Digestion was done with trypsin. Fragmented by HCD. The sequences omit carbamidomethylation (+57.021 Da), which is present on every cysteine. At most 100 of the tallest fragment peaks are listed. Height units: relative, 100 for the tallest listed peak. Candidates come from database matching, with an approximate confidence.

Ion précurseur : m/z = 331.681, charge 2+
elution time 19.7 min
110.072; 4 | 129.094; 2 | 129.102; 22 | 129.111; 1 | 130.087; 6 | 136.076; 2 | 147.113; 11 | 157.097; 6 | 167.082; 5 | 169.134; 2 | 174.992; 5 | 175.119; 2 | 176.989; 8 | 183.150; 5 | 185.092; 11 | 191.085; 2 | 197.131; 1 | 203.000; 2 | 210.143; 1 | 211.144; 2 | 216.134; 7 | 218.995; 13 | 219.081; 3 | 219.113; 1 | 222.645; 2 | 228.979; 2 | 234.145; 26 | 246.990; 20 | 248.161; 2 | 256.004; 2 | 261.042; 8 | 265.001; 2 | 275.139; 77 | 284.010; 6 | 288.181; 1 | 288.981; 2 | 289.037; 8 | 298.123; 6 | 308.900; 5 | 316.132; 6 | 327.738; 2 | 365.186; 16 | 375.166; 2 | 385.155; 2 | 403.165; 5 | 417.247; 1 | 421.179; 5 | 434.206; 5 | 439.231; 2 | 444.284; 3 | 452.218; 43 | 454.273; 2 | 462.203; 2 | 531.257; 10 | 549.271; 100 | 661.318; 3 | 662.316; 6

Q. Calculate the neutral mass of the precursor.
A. 661.347 Da, where the mass equals 2 times (m/z − 1.00728).

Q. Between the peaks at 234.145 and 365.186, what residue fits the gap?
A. The residue matching the gap of 131.041 is methionine (M), residue mass 131.040.

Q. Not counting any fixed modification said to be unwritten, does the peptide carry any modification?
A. No modifications to list.

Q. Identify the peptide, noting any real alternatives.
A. IPSMSK
Certainty: 0.99
Could also be: n/a

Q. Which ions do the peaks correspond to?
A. y1-H2O = 129.102, y1-NH3 = 130.087, y1 = 147.113, internal PS-CO = 157.097, internal PS-H2O = 167.082, a2 = 183.150, internal PS = 185.092, internal SM-CO = 191.085, b2 = 211.144, y2-H2O = 216.134, internal SM = 219.081, y2 = 234.145, y5(2+) = 275.139, internal PSM-H2O = 298.123, internal PSM = 316.132, y3 = 365.186, internal PSMS = 403.165, y4-H2O = 434.206, y4 = 452.218, y5-H2O = 531.257, y5 = 549.271

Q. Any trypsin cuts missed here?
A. None.